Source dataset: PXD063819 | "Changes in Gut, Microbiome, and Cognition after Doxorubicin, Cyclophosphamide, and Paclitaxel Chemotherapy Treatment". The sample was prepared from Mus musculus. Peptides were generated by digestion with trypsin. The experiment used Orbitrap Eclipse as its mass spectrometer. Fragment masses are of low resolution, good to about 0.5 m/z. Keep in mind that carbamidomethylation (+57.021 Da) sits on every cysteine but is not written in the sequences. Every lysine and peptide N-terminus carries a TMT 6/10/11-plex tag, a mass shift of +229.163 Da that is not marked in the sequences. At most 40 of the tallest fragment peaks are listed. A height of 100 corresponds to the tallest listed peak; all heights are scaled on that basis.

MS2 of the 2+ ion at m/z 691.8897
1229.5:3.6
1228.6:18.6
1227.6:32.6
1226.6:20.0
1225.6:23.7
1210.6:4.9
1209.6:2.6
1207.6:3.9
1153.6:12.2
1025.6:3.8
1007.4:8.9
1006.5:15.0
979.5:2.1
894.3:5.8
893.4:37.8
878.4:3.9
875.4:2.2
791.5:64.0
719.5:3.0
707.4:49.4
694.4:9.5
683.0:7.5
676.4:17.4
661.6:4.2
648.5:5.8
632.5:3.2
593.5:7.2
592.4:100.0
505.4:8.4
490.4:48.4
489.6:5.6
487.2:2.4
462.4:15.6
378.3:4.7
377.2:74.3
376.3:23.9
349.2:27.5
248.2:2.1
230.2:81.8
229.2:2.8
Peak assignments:
376.3: y1
462.4: a2
490.4: b2
505.4: y2
648.5: a3
676.4: b3
683.0: prec-H2O^2
707.4: y4
875.4: y5-H2O
878.4: b5
893.4: y5
894.3: y5 isotope
979.5: a6
Potential peptides:
#1 IFWSDEK, weak, 45%
#2 FIWSDEK, very weak, 30%
#3 IFWDSEK, very weak, 20%
Precursor neutral mass: 1381.765 Da